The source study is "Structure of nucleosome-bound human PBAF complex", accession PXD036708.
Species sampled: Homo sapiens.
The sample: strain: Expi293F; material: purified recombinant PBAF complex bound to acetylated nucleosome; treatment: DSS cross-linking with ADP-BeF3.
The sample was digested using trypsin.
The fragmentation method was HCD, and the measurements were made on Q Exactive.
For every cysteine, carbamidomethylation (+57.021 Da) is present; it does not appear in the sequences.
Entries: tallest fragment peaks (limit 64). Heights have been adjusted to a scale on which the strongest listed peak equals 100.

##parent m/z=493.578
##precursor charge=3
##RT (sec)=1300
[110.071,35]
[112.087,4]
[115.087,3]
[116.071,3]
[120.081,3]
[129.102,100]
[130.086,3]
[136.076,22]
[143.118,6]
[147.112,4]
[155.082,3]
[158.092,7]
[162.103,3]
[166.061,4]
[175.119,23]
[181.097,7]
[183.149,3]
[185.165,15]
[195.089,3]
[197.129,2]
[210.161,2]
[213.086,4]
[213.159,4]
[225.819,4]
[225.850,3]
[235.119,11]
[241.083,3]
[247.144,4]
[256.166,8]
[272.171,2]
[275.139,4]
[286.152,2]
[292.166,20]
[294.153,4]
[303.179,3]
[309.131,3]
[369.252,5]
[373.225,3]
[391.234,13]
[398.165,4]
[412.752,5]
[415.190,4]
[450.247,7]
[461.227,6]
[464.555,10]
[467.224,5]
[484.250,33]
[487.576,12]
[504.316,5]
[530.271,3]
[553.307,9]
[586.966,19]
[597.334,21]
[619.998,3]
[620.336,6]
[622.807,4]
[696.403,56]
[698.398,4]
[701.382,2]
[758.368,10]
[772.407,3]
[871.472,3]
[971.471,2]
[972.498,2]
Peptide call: PHGSQTIGNHFQR [confident, 99%]
PTMs: none
Formula: C63H95N23O19
Intensity explained: 23%
From protein: AT-rich interactive domain-containing protein 2 (ARID2, Q68CP9)
Protein positions: 640-652
Organism: Homo sapiens
Precursor neutral mass: 1477.712 Da
Specificity: one end was not made by the enzyme
Fragment assignments:
- 110.071: immonium H
- 112.087: immonium R-NH3
- 120.081: immonium F
- 158.092: y1-NH3+
- 175.119: y1+
- 235.119: b2+
- 286.152: y2-NH3+
- 294.153: y4++
- 303.179: y2+
- 309.131: internal GNH
- 450.247: y3+
- 461.227: y12+++
- 487.576: parent-H2O+++
- 622.807: y11++
- 758.368: y6+
- 972.498: y8+